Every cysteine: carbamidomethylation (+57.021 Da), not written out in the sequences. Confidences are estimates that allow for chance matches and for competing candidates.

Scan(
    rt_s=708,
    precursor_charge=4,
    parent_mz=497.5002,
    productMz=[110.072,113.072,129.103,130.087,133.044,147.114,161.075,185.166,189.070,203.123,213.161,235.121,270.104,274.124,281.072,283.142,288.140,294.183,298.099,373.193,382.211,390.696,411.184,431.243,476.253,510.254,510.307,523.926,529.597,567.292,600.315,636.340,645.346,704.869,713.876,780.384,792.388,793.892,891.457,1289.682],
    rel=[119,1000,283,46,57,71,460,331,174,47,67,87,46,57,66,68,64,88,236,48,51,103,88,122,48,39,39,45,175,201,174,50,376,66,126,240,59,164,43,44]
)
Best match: GMVICHPGQVKPHDHFK
P(correct): 99%
Other possibilities: none found
PTMs: only the fixed ones
Chemical formula: C88H135N27O22S2
Precursor error: +0.0 ppm
Share of listed intensity explained: 79%
Order not fixed by the main ion series: G1-M2, P7-K11, P12-D14
Identified fragments:
147.114,y1
294.183,y2
431.243,y3
780.384,y6
390.696,y6++
1289.682,y11
645.346,y11++
713.876,y12++
476.253,y12+++
793.892,y13++
529.597,y13+++
567.292,y14+++
600.315,y15+++
189.070,b2
288.140,b3
129.103,y1-H2O
130.087,y1-NH3
891.457,y7-NH3
636.340,y11-H2O++
704.869,y12-H2O++
161.075,a2
185.166,int(VI-CO)
213.161,int(VI)
235.121,int(HP)
270.104,int(CH-CO)
274.124,int(IC)
283.142,int(PGQ)
298.099,int(CH)
373.193,int(VIC)
382.211,int(PGQV)
411.184,int(ICH)
510.254,int(VICH)
510.307,int(PGQVK)
110.072,imm(H)
133.044,imm(C(cam))

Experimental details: Proteomic stable isotope probing was used to identify active members of mouse cecal microbiota that assimilate carbon from glucose. Cecal microbiota were incubated anaerobically in deoxygenated M9 medium with 100% U-13C glucose, and proteins were analysed by metaproteomics to measure 13C incorporation. The sample: organism: mouse cecal microbiota; treatment: 100% U-13C glucose labelling; medium: deoxygenated M9 medium with 0.3 g/L sodium thioglycolate; setting: anaerobic incubation. Digestion of the proteins employed trypsin. Measured on Orbitrap Fusion Lumos (HCD).